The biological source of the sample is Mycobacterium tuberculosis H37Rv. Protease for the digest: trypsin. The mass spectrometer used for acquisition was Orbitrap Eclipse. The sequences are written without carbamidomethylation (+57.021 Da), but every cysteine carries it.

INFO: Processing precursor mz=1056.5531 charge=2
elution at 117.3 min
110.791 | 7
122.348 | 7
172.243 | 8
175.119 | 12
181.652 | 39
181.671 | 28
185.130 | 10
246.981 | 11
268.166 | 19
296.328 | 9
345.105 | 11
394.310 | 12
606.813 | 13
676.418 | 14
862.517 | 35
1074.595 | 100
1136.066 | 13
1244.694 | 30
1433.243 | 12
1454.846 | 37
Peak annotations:
175.119  y1
676.418  y6
862.517  y8
1074.595  y10
1244.694  y12
1454.846  y14
185.130  b2
268.166  int PLG
345.105  int NDD
Call: LANDDEPLGLPDSVLAGFIR
Probability correct: 0.90
PTMs: none | Formula: C94H150N24O31 | Calculated mass: 2111.0899 Da | Precursor error: +0.8 ppm | Matched intensity: 63% | Backbone bonds with an ion: 7 of 19 | Source protein: Ribonuclease VapC43 (vapC43, P9WF55) | Protein positions: 30-49 | Residues the ladder does not order: L1-A2, N3-E6, P7-L8, G9-L10, P11-D12, S13-V14, L15-I19